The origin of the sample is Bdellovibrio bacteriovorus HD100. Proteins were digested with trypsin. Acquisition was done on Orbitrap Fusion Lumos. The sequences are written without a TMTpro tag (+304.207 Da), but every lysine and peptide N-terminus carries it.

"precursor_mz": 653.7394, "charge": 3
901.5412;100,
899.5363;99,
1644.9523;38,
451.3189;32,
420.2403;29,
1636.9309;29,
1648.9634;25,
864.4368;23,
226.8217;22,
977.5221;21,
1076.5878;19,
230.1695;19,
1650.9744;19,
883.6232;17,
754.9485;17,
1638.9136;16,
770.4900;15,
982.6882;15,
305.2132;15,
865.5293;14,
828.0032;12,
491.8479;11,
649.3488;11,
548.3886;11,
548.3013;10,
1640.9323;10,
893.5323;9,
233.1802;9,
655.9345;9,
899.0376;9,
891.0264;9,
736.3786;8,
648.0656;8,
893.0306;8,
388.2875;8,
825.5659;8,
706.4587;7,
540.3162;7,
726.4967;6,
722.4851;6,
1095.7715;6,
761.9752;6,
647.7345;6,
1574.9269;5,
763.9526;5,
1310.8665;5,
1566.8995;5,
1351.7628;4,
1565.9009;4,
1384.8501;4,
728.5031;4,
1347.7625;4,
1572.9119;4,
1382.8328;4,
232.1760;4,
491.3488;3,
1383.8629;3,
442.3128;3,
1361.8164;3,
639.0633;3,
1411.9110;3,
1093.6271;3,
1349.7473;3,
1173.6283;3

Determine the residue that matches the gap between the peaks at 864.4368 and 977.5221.
That is a gap of 113.0853, so it matches leucine or isoleucine (L/I) (residue mass 113.0841).

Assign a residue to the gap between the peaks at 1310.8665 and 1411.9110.
Gap of 101.0445 observed, consistent with residue mass 101.0477 for threonine (T).

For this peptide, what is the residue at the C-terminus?
K, lysine.

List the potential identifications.
DQTSQIVKK (0.99)

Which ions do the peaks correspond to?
[(451.3189, "y1+"), (883.6232, "y2+"), (442.3128, "y2++"), (982.6882, "y3+"), (491.8479, "y3++"), (1095.7715, "y4+"), (548.3886, "y4++"), (1310.8665, "y6+"), (655.9345, "y6++"), (1411.9110, "y7+"), (706.4587, "y7++"), (770.4900, "y8++"), (420.2403, "b1+"), (548.3013, "b2+"), (649.3488, "b3+"), (736.3786, "b4+"), (864.4368, "b5+"), (977.5221, "b6+"), (1076.5878, "b7+"), (754.9485, "b8++"), (761.9752, "y8-NH3++"), (647.7345, "parent-H2O+++"), (648.0656, "parent-NH3+++"), (305.2132, "intact tag")]

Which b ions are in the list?
b1, b2, b3, b4, b5, b6, b7 and b8.

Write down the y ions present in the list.
y1, y2, y3, y4, y6, y7 and y8.